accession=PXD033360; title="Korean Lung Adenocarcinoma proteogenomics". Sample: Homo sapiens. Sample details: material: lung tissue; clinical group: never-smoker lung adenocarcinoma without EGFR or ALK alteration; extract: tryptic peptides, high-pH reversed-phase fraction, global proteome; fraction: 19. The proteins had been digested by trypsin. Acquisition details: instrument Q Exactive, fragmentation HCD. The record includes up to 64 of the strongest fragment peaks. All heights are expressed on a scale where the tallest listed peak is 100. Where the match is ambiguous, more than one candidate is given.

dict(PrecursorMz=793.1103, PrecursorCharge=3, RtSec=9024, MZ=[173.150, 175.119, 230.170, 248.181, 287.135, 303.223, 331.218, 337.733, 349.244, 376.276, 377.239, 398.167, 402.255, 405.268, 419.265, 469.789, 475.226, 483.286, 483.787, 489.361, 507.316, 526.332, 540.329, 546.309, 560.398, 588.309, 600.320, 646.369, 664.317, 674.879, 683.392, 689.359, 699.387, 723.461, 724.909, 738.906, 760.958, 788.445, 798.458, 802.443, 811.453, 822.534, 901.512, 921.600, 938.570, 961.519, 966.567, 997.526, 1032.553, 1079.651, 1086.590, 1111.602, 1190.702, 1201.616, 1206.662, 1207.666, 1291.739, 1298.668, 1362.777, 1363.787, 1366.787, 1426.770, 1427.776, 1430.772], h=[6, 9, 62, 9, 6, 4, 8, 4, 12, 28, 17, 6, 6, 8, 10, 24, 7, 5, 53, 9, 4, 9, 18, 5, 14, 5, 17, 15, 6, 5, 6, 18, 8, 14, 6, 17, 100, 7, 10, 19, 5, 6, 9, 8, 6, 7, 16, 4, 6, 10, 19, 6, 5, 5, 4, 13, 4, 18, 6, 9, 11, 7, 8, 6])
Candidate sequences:
- [TMT6plex]-K[TMT6plex]SYELPDGQVITIGNER (confidence 0.99)
Modified residues: a TMT 6/10/11-plex tag on the N-terminus and a TMT 6/10/11-plex tag on K1
Chemical formula: C99[13C]8H175N25[15N]2O33
Measured neutral mass: 2376.309 Da
Fragment matches: 175.12 (y1 +R), 475.23 (y4 +GNE), 588.31 (y5 +I), 689.36 (y6 +T), 802.44 (y7 +I), 901.51 (y8 +V), 1086.59 (y10 +GQ), 1201.62 (y11 +D), 1298.67 (y12 +P), 337.73 (b2^2 +[TMT6plex]-K[TMT6plex]S), 419.27 (b3^2 +Y), 966.57 (b4 +E), 483.79 (b4^2), 1079.65 (b5 +L), 540.33 (b5^2), 1291.74 (b7 +PD), 646.37 (b7^2), 674.88 (b8^2 +G), 738.91 (b9^2 +Q), 788.45 (b10^2 +V), 287.14 (y2-NH3), 938.57 (a4), 398.17 (PDGQ internal), 230.17 (whole tag)